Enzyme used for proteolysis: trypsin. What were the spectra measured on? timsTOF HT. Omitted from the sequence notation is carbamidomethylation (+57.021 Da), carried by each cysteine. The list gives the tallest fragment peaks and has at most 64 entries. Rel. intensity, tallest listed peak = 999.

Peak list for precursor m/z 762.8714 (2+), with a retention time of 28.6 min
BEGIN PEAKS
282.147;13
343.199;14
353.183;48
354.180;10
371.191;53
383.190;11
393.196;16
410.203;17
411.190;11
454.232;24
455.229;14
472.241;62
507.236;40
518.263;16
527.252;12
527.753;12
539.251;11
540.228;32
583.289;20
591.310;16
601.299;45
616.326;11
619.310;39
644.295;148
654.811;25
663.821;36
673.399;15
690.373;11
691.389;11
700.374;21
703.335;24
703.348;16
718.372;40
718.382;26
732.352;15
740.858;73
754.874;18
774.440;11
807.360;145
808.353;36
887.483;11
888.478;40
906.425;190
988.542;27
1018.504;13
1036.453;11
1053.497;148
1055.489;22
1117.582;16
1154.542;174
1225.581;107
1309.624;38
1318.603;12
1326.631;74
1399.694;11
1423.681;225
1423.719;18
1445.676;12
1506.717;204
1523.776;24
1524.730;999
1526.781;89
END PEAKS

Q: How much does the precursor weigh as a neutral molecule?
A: That works out to 1523.728 Da: (m/z − 1.00728) × 2.

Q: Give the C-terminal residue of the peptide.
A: Arginine (R)

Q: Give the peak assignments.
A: y3 at 393.196, y4 at 507.236, y5 at 644.295, y6 at 807.360, y7 at 906.425, y8 at 1053.497, y8(2+) at 527.252, y9 at 1154.542, y10 at 1225.581, y11 at 1326.631, y11(2+) at 663.821, y12 at 1423.681, b4 at 371.191, b5 at 472.241, b6 at 619.310, b7 at 718.372, b9 at 1018.504, y11-18(2+) at 654.811, y12-18(2+) at 703.335, b3-18 at 282.147, b4-18 at 353.183, b5-18 at 454.232, b6-18 at 601.299, b7-18 at 700.374, a4 at 343.199, parent at 1524.730, int. PTATF at 518.263, y8(2+) 13C at 527.753

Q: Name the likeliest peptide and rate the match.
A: TPTATFVYHNSMR
Assignment confidence: 99%

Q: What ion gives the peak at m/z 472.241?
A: The signal at m/z 472.241 is annotated b5: the first 5 residues (TPTAT), charge 1+.

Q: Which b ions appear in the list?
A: b4, b5, b6, b7 and b9.

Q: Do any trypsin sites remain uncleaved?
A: No site was missed.

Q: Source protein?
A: Porin (D1632_03610, A0A3M7LEU6), residues 138 to 150; it is shared, with other genes numbering 1.